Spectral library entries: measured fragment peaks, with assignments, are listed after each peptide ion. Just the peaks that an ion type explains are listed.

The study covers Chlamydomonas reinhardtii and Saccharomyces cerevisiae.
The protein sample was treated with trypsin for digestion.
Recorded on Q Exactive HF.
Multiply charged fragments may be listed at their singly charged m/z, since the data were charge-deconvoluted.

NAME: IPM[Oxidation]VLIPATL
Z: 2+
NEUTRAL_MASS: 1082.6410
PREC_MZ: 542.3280
Product m/z	intensity	assignment
86.10	589	L/I immonium
132.10	475	y(1)
141.10	67	internal-PA-CO
169.10	197	internal-PA
173.09	52	internal-AT
183.15	50	a(2)
211.14	51	b(2)
215.14	248	y(2)-H2O
233.15	674	y(2)
245.10	252	internal-PM[Oxidation]
252.13	86	internal-PAT-H2O
270.14	216	internal-PAT
286.18	133	y(3)-H2O
344.16	458	internal-PM[Oxidation]V
358.18	45	b(3)
360.19	90	internal-M[Oxidation]VL
383.23	541	y(4)-H2O
393.25	59	b(4)-CH4SO
401.24	168	y(4)
429.25	136	a(4)
457.25	769	b(4)
506.33	156	b(5)-CH4SO
570.33	999	b(5)
619.42	55	b(6)-CH4SO
655.42	133	a(6)
683.42	638	b(6)
851.51	51	b(8)
888.56	80	b(9)-CH4SO
952.55	158	b(9)
$$$$
Certainty: 95%

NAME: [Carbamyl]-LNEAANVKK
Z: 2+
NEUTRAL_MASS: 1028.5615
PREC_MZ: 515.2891
Product m/z	intensity	assignment
72.08	151	V immonium
84.04	69	E-H2O immonium
84.08	251	K-NH3 immonium
86.10	604	L/I immonium
87.06	54	N immonium
102.06	59	E immonium
129.10	999	a(1)
130.09	99	y(1)-NH3
147.11	160	y(1)
157.10	193	b(1)
243.15	136	a(2)
271.14	74	b(2)
275.21	81	y(2)
488.32	50	y(4)
559.36	96	y(5)
630.39	141	y(6)
759.44	102	y(7)
873.48	117	y(8)
$$$$
Certainty: 90%

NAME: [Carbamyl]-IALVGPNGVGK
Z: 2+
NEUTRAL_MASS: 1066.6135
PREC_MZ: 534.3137
Product m/z	intensity	assignment
84.08	110	K-NH3 immonium
86.10	478	L/I immonium
129.10	426	a(1)
130.09	33	y(1)-NH3
147.11	80	y(1)
157.10	476	b(1)
157.13	69	internal-AL-CO
185.13	106	internal-AL
204.13	86	y(2)
228.13	999	b(2)
269.12	34	internal-GPN
313.22	119	a(3)
341.22	347	b(3)
360.23	75	y(4)
368.20	32	internal-VGPN
425.21	41	internal-PNGVG
571.32	149	y(6)
628.34	600	y(7)
727.41	315	y(8)
840.49	64	y(9)
911.53	66	y(10)
$$$$
Certainty: 90%